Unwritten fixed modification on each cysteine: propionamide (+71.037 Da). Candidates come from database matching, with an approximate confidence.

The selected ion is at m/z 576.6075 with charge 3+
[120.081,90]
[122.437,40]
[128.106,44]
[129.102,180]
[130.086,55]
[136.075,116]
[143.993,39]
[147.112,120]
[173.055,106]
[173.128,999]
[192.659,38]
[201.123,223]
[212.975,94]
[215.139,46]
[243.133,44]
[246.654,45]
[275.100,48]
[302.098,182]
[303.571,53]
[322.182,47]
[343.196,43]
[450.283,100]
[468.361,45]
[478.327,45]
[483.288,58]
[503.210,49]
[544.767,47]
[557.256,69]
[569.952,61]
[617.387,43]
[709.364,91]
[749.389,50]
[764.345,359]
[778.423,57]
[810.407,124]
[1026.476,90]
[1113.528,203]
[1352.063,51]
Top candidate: SLGDEISSETSGDFRK
Match confidence: 90%
Mods: none
Elemental formula: C71H114N20O30
Calculated mass: 1726.8010 Da
Precursor error: -0.2 ppm
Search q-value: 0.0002
Observed mass: 1726.801 Da
Identified fragments: [(147.112, "y1"), (450.283, "y3"), (709.364, "y6"), (810.407, "y7"), (1026.476, "y9"), (1113.528, "y10"), (557.256, "y10++"), (764.345, "y14++"), (201.123, "b2"), (129.102, "y1-H2O"), (130.086, "y1-NH3"), (173.128, "a2"), (173.055, "internal GD"), (215.139, "internal EI-CO"), (243.133, "internal EI"), (302.098, "internal GDE"), (120.081, "imm. F")]

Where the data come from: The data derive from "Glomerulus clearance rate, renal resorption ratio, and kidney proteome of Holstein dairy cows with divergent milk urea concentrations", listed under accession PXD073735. Organism: Bos taurus. The sample: strain: German Holstein; material: kidney cortex and medulla; medium: total mixed ration, 15% crude protein. Proteins were digested with trypsin. Measurements were performed with Q Exactive HF as the instrument.